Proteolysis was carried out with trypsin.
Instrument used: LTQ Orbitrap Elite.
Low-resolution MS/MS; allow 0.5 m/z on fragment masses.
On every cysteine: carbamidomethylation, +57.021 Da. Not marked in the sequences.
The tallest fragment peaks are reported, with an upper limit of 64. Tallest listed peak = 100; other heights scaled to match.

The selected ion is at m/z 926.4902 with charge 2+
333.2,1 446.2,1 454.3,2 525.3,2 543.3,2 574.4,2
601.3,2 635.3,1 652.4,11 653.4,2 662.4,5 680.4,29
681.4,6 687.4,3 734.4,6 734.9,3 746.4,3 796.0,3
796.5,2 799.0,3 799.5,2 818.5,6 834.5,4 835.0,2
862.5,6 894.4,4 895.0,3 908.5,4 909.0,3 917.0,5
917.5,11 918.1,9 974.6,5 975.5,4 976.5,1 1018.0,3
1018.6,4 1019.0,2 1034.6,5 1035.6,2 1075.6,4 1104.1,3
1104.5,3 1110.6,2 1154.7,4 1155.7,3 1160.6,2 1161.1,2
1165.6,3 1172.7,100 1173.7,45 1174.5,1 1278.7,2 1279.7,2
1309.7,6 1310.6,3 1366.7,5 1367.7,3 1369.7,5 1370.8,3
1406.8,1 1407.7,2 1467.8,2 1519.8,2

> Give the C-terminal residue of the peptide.
Arginine (R).

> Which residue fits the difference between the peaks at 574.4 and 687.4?
Observed difference: 113.0. Matching residue: leucine or isoleucine (L/I). Residue mass: 113.1.

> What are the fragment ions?
y11 at 1172.7; y11 M+1 at 1173.7; b7 at 680.4; a7 at 652.4; y14++ at 734.4; b7 M+1 at 681.4; y12 at 1309.7; y7 at 818.5; y9 at 974.6; b7-H2O at 662.4; y13 at 1366.7; b11 at 1034.6; y10 at 1075.6; y9 M+1 at 975.5; y16++ at 834.5; y11-H2O at 1154.7; y15++ at 799.0; y6 at 687.4; y12 M+1 at 1310.6; y13 M+1 at 1367.7; b12 at 1165.6; b15 at 1519.8; b13 at 1278.7; y5 at 574.4; b6 at 543.3; b13 M+1 at 1279.7; b11 M+1 at 1035.6; b6-H2O at 525.3; b14 at 1406.8; y3 at 333.2

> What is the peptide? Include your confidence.
- ALAETGHPTGVMLQIGTR: high

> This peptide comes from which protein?
3-deoxy-7-phosphoheptulonate synthase (BAE27_08060, A0A1E7YMM4), residues 186 to 203; number of other genes with the same peptide: 1.

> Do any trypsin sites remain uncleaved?
Zero.

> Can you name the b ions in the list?
b6, b7, b11, b12, b13, b14 and b15.